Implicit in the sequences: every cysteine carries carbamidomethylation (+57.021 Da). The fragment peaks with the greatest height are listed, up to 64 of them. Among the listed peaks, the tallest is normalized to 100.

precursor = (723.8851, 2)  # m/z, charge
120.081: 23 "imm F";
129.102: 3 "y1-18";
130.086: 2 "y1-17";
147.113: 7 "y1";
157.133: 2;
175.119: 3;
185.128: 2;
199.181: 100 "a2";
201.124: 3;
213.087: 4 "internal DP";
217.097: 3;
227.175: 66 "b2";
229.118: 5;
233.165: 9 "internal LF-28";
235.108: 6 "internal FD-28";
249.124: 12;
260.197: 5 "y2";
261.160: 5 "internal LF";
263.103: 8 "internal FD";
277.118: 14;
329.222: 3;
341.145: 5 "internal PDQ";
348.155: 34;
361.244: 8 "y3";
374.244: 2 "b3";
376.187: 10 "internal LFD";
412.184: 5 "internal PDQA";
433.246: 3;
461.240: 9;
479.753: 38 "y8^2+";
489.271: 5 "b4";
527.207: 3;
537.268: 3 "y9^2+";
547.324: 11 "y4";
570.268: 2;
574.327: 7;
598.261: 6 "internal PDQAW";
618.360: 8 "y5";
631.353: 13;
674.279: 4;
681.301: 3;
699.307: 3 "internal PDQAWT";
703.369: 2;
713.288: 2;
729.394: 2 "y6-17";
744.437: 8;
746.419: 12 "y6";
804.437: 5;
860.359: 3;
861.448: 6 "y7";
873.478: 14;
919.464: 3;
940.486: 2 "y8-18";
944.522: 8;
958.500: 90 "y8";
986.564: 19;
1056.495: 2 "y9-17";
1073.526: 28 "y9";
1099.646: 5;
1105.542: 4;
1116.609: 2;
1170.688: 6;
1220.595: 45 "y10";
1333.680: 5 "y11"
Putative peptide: ILFDPDQAWTLK - high, 99%
PTMs: none | Calculated mass: 1445.7555 Da | Precursor mass error: +0.1 ppm | Bond coverage: 11 of 11 | Protein: Probable dihydroorotase-like protein (pyrC', P72934) | Residues: 403-414 | Order not shown by the fragments: none

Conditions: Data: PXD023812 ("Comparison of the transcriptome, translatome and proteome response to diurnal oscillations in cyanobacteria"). Species: Synechocystis sp. PCC 6803 substr. GT-I. Recorded for this sample: strain: PCC 6803 substrain GT-I; material: cells; medium: BG-11; setting: turbidostat photobioreactor, artificial day-night light regime, 7% CO2. The proteins underwent trypsin digestion. The peptide ions were fragmented by HCD; the mass spectrometer was Q Exactive HF.